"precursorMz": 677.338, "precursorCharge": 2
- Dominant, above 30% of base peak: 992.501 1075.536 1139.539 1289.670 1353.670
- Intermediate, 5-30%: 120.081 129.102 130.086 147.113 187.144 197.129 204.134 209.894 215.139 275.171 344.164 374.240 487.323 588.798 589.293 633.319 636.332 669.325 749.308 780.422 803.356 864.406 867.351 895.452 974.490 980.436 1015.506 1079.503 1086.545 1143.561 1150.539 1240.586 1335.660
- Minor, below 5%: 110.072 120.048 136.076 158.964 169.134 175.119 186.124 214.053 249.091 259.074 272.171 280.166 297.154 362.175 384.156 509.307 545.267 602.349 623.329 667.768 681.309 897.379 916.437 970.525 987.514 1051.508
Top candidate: LTM(+15.99)PDGVDIVAGK + a sodium ion in place of a proton (+21.982 Da) (site open)
Confidence: probable
Also possible: none found
Precursor neutral mass: 1352.661 Da
Labelled peaks:
129.102 → y1-H2O
130.086 → y1-NH3
147.113 → y1
186.124 → y2-H2O
187.144 → a2
197.129 → b2-H2O
204.134 → y2
215.139 → b2
249.091 → internal TM(+15.99)
275.171 → y3
344.164 → b3-H2O
362.175 → b3
374.240 → y4
487.323 → y5
602.349 → y6
803.356 → b8-CH4SO
867.351 → b8
895.452 → y9
916.437 → b9-CH4SO
974.490 → y10-H2O
980.436 → b9
992.501 → y10
1015.506 → b10-CH4SO
1051.508 → a10
1075.536 → y11-CH4SO
1079.503 → b10
1086.545 → b11-CH4SO
1139.539 → y11
1143.561 → b12-CH4SO
1150.539 → b11
1240.586 → y12
1353.670 → precursor

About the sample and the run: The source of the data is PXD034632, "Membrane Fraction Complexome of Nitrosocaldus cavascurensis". Organism of origin: Candidatus Nitrosocaldus cavascurensis. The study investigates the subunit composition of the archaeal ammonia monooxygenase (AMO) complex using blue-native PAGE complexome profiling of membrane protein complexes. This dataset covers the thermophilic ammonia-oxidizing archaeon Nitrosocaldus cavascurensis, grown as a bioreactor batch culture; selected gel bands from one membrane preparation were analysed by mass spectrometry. Experimental condition: material: cell membrane fraction; medium: freshwater medium with 1 mM ammonium chloride and 1 mM pyruvate; setting: bioreactor batch culture at 68 °C, pH 7.0; extract: n-dodecyl-beta-D-maltoside solubilized membrane proteins, blue-native PAGE gel bands. Protein digestion was performed with trypsin. Instrument of acquisition: Q Exactive HF. Processing: isotope clusters collapsed and converted to charge 1; other peaks left as measured.